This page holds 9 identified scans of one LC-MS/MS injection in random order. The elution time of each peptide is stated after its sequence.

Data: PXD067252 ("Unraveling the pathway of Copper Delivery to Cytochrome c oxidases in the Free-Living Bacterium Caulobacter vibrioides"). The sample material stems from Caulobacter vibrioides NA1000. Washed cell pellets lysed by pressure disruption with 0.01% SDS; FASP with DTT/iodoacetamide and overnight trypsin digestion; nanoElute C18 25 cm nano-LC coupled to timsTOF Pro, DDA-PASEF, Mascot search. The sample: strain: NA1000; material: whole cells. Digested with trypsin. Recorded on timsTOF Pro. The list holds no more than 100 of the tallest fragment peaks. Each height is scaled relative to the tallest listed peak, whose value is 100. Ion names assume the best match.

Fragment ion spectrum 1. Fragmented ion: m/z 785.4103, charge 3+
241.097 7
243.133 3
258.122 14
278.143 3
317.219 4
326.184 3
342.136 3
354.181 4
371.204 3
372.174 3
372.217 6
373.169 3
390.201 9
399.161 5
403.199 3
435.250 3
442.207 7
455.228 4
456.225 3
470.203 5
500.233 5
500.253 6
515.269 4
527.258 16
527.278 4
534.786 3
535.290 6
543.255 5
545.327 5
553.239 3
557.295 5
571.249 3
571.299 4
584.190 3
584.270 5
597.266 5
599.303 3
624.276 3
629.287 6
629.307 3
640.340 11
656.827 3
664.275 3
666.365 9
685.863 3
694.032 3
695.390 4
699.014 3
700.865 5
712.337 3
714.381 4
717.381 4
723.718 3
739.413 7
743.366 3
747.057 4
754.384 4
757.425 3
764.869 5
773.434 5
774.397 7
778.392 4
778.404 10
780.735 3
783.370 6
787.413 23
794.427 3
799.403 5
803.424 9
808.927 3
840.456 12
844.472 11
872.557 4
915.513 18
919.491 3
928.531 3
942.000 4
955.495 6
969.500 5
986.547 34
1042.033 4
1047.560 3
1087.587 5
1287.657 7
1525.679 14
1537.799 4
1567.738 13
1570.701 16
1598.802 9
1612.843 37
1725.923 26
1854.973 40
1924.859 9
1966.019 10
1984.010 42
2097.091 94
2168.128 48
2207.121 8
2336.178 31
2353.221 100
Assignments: 390.201 -> y3, 527.258 -> y4, 640.340 -> y5, 739.413 -> y6, 840.456 -> y7, 969.500 -> y8, 534.786 -> y9^2, 778.404 -> y13^2, 1612.843 -> y14, 1725.923 -> y15, 1854.973 -> y16, 1984.010 -> y17, 2097.091 -> y18, 2168.128 -> y19, 258.122 -> b2, 371.204 -> b3, 500.253 -> b4, 629.287 -> b5, 799.403 -> b7, 955.495 -> b8, 373.169 -> y3-NH3, 1537.799 -> y13-H2O, 1966.019 -> y17-H2O, 599.303 -> b10-H2O^2, 1598.802 -> b14-NH3, 243.133 -> internal-LE, 372.174 -> internal-LEE
Plausible peptides:
* WALEELGRPYAVETVLHQDK (prob. 0.99)
Eluted at 40.3 min

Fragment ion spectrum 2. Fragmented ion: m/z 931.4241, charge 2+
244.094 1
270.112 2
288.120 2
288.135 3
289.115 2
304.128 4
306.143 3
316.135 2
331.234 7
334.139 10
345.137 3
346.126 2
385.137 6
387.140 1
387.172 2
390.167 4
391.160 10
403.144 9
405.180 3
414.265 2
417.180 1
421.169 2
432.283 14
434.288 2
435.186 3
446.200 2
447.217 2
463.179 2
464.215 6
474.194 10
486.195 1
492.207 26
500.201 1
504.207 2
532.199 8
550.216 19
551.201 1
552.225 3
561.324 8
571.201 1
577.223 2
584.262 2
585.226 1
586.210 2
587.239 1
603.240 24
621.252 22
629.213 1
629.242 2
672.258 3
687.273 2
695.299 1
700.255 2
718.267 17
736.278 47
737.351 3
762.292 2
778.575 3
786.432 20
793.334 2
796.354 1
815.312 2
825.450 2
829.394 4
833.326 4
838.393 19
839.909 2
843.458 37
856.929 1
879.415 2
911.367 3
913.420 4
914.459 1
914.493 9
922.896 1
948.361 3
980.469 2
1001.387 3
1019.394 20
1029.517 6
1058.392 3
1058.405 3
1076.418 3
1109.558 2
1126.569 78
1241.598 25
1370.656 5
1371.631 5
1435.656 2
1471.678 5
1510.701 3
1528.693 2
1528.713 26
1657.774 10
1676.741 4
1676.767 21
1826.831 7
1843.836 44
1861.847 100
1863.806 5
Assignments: 331.234 -> y3, 432.283 -> y4, 561.324 -> y5, 786.432 -> y7, 843.458 -> y8, 914.493 -> y9, 1029.517 -> y10, 1126.569 -> y11, 1241.598 -> y12, 1370.656 -> y13, 1471.678 -> y14, 1528.713 -> y15, 838.393 -> y16^2, 334.139 -> b3, 391.160 -> b4, 492.207 -> b5, 621.252 -> b6, 736.278 -> b7, 833.326 -> b8, 948.361 -> b9, 1019.394 -> b10, 1076.418 -> b11, 414.265 -> y4-H2O, 825.450 -> y8-H2O, 1109.558 -> y11-NH3, 1510.701 -> y15-H2O, 1657.774 -> y16-H2O, 829.394 -> y16-H2O^2, 474.194 -> b5-H2O, 603.240 -> b6-H2O, 718.267 -> b7-H2O, 815.312 -> b8-H2O, 1001.387 -> b10-H2O, 1058.405 -> b11-H2O, 306.143 -> a3, 464.215 -> a5, 1861.847 -> parent, 244.094 -> internal-DAG, 288.120 -> internal-GTE, 346.126 -> internal-TED, 403.144 -> internal-GTED, 435.186 -> internal-FGTE
Plausible peptides:
* DAFGTEDPDAGPQETALK (prob. 0.99)
Eluted at 31.1 min

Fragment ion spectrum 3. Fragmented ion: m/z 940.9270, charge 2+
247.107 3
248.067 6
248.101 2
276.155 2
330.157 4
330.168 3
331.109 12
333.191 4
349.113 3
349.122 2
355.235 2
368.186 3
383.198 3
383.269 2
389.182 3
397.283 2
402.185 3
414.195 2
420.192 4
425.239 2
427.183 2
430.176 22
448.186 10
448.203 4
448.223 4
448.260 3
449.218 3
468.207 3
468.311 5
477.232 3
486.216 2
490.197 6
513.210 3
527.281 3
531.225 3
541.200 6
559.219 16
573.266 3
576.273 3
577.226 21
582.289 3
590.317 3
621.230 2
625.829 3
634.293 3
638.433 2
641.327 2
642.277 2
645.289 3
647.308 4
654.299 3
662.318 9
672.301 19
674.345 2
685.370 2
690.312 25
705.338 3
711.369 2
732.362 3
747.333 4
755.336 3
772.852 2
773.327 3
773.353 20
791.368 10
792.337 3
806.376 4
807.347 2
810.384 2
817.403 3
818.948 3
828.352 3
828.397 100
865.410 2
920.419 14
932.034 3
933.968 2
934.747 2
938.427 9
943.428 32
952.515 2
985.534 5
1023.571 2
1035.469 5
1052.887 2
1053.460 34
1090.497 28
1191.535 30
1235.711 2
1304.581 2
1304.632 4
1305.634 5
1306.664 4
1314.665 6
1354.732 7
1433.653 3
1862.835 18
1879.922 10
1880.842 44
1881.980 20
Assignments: 333.191 -> y3, 448.223 -> y4, 634.293 -> y5, 828.397 -> y7, 943.428 -> y8, 1090.497 -> y9, 1191.535 -> y10, 1304.632 -> y11, 817.403 -> y14^2, 248.067 -> b2, 349.113 -> b3, 448.186 -> b4, 577.226 -> b5, 690.312 -> b6, 791.368 -> b7, 938.427 -> b8, 1053.460 -> b9, 1433.653 -> b12, 810.384 -> y7-H2O, 331.109 -> b3-H2O, 430.176 -> b4-H2O, 559.219 -> b5-H2O, 672.301 -> b6-H2O, 773.353 -> b7-H2O, 920.419 -> b8-H2O, 420.192 -> a4, 662.318 -> a6, 1880.842 -> parent, 330.168 -> internal-TVE, 477.232 -> internal-LTFD, 490.197 -> internal-C[Carbamidomethyl]TVE, 1305.634 -> y11 M+1
Plausible peptides:
* SC[Carbamidomethyl]TVELTFDPPWDASR (prob. 0.99)
Eluted at 42.7 min

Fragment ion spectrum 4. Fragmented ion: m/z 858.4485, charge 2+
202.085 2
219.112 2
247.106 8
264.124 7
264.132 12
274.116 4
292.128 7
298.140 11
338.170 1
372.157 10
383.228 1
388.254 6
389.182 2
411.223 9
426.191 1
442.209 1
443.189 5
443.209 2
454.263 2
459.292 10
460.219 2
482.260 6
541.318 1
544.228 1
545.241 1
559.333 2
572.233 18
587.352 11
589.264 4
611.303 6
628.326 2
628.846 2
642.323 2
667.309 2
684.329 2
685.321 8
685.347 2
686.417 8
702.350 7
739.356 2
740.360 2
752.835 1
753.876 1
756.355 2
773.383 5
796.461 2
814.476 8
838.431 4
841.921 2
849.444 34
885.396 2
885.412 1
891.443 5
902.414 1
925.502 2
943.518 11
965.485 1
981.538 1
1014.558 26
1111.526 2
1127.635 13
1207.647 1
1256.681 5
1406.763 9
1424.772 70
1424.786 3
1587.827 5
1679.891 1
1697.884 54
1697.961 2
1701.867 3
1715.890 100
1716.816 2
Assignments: 388.254 -> y4, 459.292 -> y5, 587.352 -> y6, 686.417 -> y7, 814.476 -> y8, 943.518 -> y9, 1014.558 -> y10, 1127.635 -> y11, 1256.681 -> y12, 628.846 -> y12^2, 1424.772 -> y14, 1587.827 -> y15, 292.128 -> b2, 389.182 -> b3, 460.219 -> b4, 589.264 -> b5, 702.350 -> b6, 773.383 -> b7, 902.414 -> b8, 925.502 -> y9-H2O, 1406.763 -> y14-H2O, 274.116 -> b2-H2O, 372.157 -> b3-NH3, 442.209 -> b4-H2O, 443.189 -> b4-NH3, 572.233 -> b5-NH3, 684.329 -> b6-H2O, 685.321 -> b6-NH3, 756.355 -> b7-NH3, 885.396 -> b8-NH3, 1111.526 -> b10-H2O, 264.132 -> a2, 849.444 -> parent-H2O^2, 1715.890 -> parent, 298.140 -> internal-PAE, 411.223 -> internal-PAEL, 482.260 -> internal-PAELA, 611.303 -> internal-PAELAE
Plausible peptides:
* QYPAELAEQVQAGLAK (prob. 0.99)
Eluted at 38.1 min

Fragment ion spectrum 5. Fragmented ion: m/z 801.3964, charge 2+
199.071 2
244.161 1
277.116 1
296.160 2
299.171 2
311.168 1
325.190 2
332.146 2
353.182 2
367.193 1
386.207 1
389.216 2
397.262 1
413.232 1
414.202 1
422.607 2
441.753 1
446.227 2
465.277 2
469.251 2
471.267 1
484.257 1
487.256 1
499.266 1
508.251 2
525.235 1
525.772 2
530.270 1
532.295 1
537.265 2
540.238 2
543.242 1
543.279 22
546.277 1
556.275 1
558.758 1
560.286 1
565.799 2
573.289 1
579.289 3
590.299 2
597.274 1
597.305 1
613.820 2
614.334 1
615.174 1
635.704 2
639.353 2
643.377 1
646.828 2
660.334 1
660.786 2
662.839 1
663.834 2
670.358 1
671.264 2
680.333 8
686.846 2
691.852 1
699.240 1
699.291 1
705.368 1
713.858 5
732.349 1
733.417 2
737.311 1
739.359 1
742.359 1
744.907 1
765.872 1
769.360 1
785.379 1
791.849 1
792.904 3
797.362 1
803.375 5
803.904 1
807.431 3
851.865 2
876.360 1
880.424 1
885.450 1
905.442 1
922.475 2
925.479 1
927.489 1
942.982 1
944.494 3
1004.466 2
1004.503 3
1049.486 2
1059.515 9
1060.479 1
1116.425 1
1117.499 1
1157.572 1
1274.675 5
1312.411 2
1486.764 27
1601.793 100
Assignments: 446.227 -> y5, 543.279 -> y6, 680.333 -> y7, 1274.675 -> y12, 1486.764 -> y14, 597.305 -> b5, 807.431 -> b7, 922.475 -> b8, 1059.515 -> b9, 530.270 -> b9^2, 662.839 -> b12^2, 686.846 -> y13-NH3^2, 579.289 -> b5-H2O, 905.442 -> b8-NH3, 1601.793 -> parent, 560.286 -> internal-PLDHP
Plausible peptides:
* DPDLRPLDHPPATTG (prob. 0.99)
Eluted at 29.2 min

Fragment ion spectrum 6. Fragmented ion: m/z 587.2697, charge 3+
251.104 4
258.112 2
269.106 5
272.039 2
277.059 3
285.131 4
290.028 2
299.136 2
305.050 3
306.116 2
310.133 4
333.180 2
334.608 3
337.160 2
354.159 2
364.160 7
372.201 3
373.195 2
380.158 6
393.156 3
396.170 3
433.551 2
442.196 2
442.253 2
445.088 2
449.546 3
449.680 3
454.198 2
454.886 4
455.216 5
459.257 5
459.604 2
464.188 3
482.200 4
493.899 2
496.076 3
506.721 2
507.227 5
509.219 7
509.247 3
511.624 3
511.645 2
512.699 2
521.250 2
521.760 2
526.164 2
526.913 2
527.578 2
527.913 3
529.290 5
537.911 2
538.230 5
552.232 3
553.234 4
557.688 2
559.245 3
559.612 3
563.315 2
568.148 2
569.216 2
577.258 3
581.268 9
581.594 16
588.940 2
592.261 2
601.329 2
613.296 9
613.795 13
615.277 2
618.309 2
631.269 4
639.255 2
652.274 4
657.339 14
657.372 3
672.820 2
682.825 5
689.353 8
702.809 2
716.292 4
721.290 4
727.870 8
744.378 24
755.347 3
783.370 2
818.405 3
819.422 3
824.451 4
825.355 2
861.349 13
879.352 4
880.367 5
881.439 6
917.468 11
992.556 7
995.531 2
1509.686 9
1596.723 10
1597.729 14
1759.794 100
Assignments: 529.290 -> y4, 657.339 -> y6, 744.378 -> y7, 881.439 -> y8, 613.296 -> y12^2, 1509.686 -> y14, 755.347 -> y14^2, 1596.723 -> y15, 251.104 -> b2, 592.261 -> b5, 721.290 -> b6, 879.352 -> b8, 552.232 -> b10^2, 672.820 -> y13-H2O^2, 380.158 -> b3-H2O, 861.349 -> b8-H2O, 581.268 -> parent-H2O^3, 581.594 -> parent-NH3^3, 1759.794 -> parent, 613.795 -> y12^2 M+1, 1597.729 -> y15 M+1
Plausible peptides:
* YSFHGESAHSAGAPWR (prob. 0.99)
Eluted at 24.8 min

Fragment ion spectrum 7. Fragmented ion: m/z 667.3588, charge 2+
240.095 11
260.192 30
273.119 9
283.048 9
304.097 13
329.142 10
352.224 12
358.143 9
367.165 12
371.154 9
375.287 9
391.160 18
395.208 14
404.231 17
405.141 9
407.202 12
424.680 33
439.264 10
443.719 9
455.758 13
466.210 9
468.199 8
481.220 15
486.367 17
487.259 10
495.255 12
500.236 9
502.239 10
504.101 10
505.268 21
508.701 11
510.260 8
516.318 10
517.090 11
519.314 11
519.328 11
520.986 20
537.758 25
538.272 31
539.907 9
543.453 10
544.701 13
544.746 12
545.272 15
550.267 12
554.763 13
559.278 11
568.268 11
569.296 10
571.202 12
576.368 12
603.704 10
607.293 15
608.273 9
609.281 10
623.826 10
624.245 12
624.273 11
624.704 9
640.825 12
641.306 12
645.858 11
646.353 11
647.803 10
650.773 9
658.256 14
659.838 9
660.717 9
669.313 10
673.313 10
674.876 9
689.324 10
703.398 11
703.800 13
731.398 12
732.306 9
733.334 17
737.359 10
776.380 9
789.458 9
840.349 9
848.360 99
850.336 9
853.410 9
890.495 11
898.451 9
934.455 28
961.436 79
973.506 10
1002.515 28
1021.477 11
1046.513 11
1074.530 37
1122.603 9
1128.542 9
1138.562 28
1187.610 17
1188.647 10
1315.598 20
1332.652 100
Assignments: 260.192 -> y2, 486.367 -> y4, 789.458 -> y7, 890.495 -> y8, 545.272 -> b5, 733.334 -> b7, 367.165 -> b7^2, 848.360 -> b8, 424.680 -> b8^2, 961.436 -> b9, 481.220 -> b9^2, 1074.530 -> b10, 537.758 -> b10^2, 1187.610 -> b11, 304.097 -> internal-GMD, 405.141 -> internal-TGMD
Plausible peptides:
* GRETTGMDILLK (prob. 0.99)
Eluted at 33.5 min

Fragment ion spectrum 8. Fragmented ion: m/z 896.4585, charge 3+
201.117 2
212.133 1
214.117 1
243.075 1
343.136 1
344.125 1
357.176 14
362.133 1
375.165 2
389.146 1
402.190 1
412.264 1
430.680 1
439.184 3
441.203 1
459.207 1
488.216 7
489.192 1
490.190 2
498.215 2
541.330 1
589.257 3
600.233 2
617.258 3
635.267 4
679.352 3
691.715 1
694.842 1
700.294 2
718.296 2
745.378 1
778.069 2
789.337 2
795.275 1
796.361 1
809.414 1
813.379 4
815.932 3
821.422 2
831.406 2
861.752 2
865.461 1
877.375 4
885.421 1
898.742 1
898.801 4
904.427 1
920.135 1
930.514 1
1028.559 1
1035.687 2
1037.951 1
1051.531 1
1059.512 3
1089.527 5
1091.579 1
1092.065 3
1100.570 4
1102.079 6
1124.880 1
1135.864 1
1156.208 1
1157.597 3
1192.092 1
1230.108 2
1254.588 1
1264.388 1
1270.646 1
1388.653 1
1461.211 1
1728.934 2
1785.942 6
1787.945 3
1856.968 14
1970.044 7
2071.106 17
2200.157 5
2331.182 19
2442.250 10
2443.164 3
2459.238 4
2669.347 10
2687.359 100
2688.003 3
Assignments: 498.215 -> y3, 635.267 -> y4, 375.165 -> y5^2, 877.375 -> y6, 439.184 -> y6^2, 1089.527 -> y8, 1388.653 -> y11, 694.842 -> y11^2, 1728.934 -> y14, 1785.942 -> y15, 1856.968 -> y16, 1970.044 -> y17, 2071.106 -> y18, 2200.157 -> y19, 1100.570 -> y19^2, 2331.182 -> y20, 2459.238 -> y21, 1230.108 -> y21^2, 357.176 -> b3, 488.216 -> b4, 617.258 -> b5, 718.296 -> b6, 831.406 -> b7, 430.680 -> y6-NH3^2, 1091.579 -> y19-H2O^2, 1092.065 -> y19-NH3^2, 1157.597 -> y20-NH3^2, 2442.250 -> y21-NH3, 600.233 -> b5-NH3, 700.294 -> b6-H2O, 813.379 -> b7-H2O, 2687.359 -> parent, 389.146 -> internal-QME
Plausible peptides:
* DLQMETLAGVLKGEILVQNHC[Carbamidomethyl]YR (prob. 0.99)
Eluted at 45.6 min

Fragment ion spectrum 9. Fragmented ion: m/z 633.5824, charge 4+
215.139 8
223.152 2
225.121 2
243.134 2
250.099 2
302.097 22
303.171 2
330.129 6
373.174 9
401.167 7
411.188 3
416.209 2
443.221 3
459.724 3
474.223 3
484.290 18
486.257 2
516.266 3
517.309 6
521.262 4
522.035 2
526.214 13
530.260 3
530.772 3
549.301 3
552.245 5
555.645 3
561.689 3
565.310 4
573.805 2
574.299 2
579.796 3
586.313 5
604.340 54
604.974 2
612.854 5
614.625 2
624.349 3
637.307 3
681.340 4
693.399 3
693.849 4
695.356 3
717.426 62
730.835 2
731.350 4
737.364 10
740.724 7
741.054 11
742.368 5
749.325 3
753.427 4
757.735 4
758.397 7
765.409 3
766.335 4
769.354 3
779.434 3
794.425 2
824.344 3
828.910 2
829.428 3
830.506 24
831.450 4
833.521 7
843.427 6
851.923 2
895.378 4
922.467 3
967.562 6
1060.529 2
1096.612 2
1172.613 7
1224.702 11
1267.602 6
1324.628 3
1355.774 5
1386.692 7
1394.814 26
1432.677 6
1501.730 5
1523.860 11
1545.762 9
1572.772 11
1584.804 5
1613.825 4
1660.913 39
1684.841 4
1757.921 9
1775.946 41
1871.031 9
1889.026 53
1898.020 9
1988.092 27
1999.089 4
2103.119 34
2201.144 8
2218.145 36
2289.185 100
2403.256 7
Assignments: 517.309 -> y4, 604.340 -> y5, 717.426 -> y6, 830.506 -> y7, 967.562 -> y8, 484.290 -> y8^2, 1096.612 -> y9, 1224.702 -> y10, 612.854 -> y10^2, 1394.814 -> y12, 1523.860 -> y13, 1660.913 -> y14, 1775.946 -> y15, 1889.026 -> y16, 1988.092 -> y17, 2103.119 -> y18, 2218.145 -> y19, 2289.185 -> y20, 243.134 -> b2, 753.427 -> y13-H2O^2, 1757.921 -> y15-H2O, 225.121 -> b2-H2O, 411.188 -> b4-H2O, 526.214 -> b5-H2O, 215.139 -> a2, 302.097 -> internal-ADD, 330.129 -> internal-DDV, 401.167 -> internal-ADDV
Plausible peptides:
* EIADDVIDHEGLKEHLISTLQR (prob. 0.99)
Eluted at 37.0 min